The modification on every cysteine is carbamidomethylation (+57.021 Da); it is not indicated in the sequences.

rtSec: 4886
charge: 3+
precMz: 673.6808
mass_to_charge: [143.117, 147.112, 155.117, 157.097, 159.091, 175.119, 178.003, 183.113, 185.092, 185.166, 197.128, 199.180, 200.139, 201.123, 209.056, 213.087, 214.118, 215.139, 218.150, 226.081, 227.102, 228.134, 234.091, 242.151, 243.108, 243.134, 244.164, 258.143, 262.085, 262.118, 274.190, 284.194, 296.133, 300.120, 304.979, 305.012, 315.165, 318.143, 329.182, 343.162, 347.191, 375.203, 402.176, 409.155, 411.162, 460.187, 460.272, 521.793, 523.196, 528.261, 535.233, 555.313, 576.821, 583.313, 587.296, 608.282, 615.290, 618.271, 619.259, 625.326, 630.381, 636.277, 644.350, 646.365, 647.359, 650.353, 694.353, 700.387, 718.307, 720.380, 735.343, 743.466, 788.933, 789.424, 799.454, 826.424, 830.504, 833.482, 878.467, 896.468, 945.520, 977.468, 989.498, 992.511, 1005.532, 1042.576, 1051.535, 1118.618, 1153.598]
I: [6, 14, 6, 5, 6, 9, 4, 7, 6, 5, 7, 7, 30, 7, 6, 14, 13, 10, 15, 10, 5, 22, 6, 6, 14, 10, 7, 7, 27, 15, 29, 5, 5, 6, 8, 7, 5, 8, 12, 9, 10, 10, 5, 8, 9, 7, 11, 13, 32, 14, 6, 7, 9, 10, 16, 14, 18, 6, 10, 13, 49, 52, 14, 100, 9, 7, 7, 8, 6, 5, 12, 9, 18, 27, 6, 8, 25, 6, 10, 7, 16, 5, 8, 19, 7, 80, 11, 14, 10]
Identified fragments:
y1: 147.112
y2: 218.150
y3: 347.191
y4: 460.272
y6: 630.381
y7: 743.466
y8: 830.504
y9: 945.520
y10: 1042.576
y10(2+): 521.793
b2: 262.085
b3: 409.155
b4: 523.196
b5: 636.277
b6: 735.343
y2-H2O: 200.139
y2-NH3: 201.123
y3-H2O: 329.182
y11-NH3: 1153.598
y11-H2O(2+): 576.821
b5-H2O: 618.271
b5-NH3: 619.259
a2: 234.091
a5: 608.282
internal SLG: 258.143
internal LGI: 284.194
internal PDS: 300.120
internal FNI: 375.203
internal CFNI: 535.233
Best candidate: TCFNIVNQPDSLGILEAK [65%]; alternatively TCFNIVNQPDSLGLLEAK [35%]
The I/L forms fit the peaks equally well.

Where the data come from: The peptides result from digestion with trypsin. Setup: Q Exactive HF-X, HCD.